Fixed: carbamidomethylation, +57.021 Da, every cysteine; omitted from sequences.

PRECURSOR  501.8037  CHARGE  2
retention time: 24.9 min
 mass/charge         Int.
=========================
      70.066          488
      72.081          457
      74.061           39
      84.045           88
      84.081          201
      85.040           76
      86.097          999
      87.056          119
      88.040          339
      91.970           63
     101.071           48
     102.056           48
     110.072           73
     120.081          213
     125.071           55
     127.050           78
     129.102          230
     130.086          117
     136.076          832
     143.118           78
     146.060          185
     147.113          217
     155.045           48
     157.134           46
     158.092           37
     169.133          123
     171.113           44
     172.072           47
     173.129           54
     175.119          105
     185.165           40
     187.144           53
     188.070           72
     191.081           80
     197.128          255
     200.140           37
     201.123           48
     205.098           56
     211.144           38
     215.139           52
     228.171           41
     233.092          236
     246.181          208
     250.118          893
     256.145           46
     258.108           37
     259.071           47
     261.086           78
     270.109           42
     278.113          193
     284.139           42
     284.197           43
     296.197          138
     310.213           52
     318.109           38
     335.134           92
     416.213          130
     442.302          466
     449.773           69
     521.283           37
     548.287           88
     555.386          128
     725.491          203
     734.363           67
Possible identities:
1. NYGILPVVK, probability 0.99
PTMs: none | Chemical formula: C48H79N11O12 | Monoisotopic mass: 1001.5910 Da | Share of listed intensity explained: 70% | Backbone bonds with an ion: 6 of 8 | Stretches of unproven order: N1-Y2, P6-V7
Annotation: 86.097 imm(L/I); 250.118 a2; 136.076 imm(Y); 70.066 imm(P); 442.302 y4; 72.081 imm(V); 197.128 int(PV); 129.102 y1-H2O; 147.113 y1; 246.181 y2; 725.491 y7; 84.081 imm(K-NH3); 278.113 b2; 296.197 int(PVV); 555.386 y5; 169.133 int(PV-CO); 87.056 a1; 130.086 y1-NH3; 335.134 b3; 143.118 int(GI-CO); 261.086 b2-NH3; 310.213 int(LPV); 171.113 int(GI); 284.197 int(GIL); 228.171 y2-H2O; 318.109 b3-NH3; 211.144 int(LP)

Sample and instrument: Proteins were proteolysed with trypsin. Fragmentation was carried out by HCD, with Q Exactive as the instrument.